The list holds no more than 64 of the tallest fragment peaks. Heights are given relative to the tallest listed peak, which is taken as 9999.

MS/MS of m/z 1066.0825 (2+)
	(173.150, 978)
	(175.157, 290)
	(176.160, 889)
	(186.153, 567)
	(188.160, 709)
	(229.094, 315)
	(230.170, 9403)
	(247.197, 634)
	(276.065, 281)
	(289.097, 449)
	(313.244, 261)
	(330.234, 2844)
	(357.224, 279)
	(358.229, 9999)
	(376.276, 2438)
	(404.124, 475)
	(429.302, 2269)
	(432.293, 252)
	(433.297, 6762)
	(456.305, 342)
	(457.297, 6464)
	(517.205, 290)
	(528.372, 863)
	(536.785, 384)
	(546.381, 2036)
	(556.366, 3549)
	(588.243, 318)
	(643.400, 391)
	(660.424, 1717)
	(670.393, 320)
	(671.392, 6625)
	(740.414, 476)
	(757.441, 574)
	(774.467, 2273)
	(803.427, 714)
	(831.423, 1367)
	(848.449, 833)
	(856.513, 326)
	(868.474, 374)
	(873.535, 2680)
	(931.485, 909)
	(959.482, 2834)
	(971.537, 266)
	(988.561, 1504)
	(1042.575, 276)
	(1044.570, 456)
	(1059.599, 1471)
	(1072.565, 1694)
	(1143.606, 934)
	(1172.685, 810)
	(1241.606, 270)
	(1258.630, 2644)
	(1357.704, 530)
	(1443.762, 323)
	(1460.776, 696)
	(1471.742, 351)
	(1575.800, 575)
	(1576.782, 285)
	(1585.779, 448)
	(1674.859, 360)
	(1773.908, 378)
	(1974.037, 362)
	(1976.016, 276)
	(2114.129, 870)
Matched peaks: 376.276 [y1 +K[+229.1629]] | 433.297 [y2 +G] | 546.381 [y3 +I] | 660.424 [y4 +N] | 774.467 [y5 +N] | 873.535 [y6 +V] | 988.561 [y7 +D] | 1059.599 [y8 +A] | 1172.685 [y9 +L] | 1460.776 [y11 +C[+57.0215]Q] | 1575.800 [y12 +D] | 1674.859 [y13 +V] | 358.229 [b1 +[+229.1629]-Q] | 457.297 [b2 +V] | 556.366 [b3 +V] | 671.392 [b4 +D] | 831.423 [b5 +C[+57.0215]] | 959.482 [b6 +Q] | 1072.565 [b7 +L] | 1143.606 [b8 +A] | 1258.630 [b9 +D] | 1357.704 [b10 +V] | 1471.742 [b11 +N] | 1585.779 [b12 +N] | 643.400 [y4-NH3] | 757.441 [y5-NH3] | 856.513 [y6-NH3] | 971.537 [y7-NH3] | 1042.575 [y8-NH3] | 1241.606 [b9-NH3] | 330.234 [a1] | 429.302 [a2] | 528.372 [a3] | 803.427 [a5] | 931.485 [a6] | 1044.570 [a7] | 229.094 [internal-NN] | 276.065 [internal-DC[+57.0215]] | 289.097 [internal-C[+57.0215]Q] | 404.124 [internal-DC[+57.0215]Q] | 517.205 [internal-DC[+57.0215]QL] | 230.170 [tag ion]
Possible peptides:
1) [+229.1629]-QVVDC[+57.0215]QLADVNNIGK[+229.1629], 0.99
Modifications: a TMT 6/10/11-plex tag on the N-terminus, carbamidomethylation on C5 and a TMT 6/10/11-plex tag on K15
Chemical formula: C85[13C]8H157N23[15N]2O29S
Monoisotopic mass: 2130.1509 Da
Matched intensity: 89%
Bond coverage: 14 of 14
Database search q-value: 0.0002
Organism: Homo sapiens
Precursor neutral mass: 2130.150 Da

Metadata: Source species: Homo sapiens. The sample: material: secretome (cell culture supernatant). Protein cleavage by trypsin. Data acquired on Q Exactive.